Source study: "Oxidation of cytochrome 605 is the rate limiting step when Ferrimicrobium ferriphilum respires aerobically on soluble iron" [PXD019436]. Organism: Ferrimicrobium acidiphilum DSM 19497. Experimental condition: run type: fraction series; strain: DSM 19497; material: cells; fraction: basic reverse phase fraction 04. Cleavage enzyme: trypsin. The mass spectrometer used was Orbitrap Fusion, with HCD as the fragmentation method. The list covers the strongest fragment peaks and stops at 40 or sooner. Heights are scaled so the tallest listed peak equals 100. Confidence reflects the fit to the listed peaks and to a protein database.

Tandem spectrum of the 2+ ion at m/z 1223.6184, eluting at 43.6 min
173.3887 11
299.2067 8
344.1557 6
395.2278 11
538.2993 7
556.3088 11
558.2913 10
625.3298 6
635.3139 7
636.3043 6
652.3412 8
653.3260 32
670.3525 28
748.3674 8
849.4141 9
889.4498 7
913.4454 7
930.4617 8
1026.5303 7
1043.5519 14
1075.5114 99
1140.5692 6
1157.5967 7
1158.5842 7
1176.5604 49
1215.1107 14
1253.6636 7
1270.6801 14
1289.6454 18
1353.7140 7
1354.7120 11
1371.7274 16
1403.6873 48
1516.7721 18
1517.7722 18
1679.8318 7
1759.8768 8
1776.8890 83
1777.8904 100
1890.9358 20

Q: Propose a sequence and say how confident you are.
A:
#1 LGGVTQNPYLNLTPETW[Trp->Kynurenin]YFTK, fairly high, 90%

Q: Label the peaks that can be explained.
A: 395.23 -> y3 +FTK; 558.29 -> y4 +Y; 748.37 -> y5 +W[Trp->Kynurenin]; 849.41 -> y6 +T; 1075.51 -> y8 +PE; 1176.56 -> y9 +T; 1289.65 -> y10 +L; 1403.69 -> y11 +N; 1516.77 -> y12 +L; 1679.83 -> y13 +Y; 1776.89 -> y14 +P; 1890.94 -> y15 +N; 556.31 -> b6; 670.35 -> b7 +N; 930.46 -> b9 +PY; 1043.55 -> b10 +L; 1157.60 -> b11 +N; 1270.68 -> b12 +L; 1371.73 -> b13 +T; 538.30 -> b6-H2O; 652.34 -> b7-H2O; 653.33 -> b7-NH3; 913.45 -> b9-NH3; 1026.53 -> b10-NH3; 1140.57 -> b11-NH3; 1253.66 -> b12-NH3; 1353.71 -> b13-H2O; 1354.71 -> b13-NH3; 1215.11 -> precursor-NH3++; 344.16 -> internal-TQN; 1517.77 -> y12 iso1; 1777.89 -> y14 iso1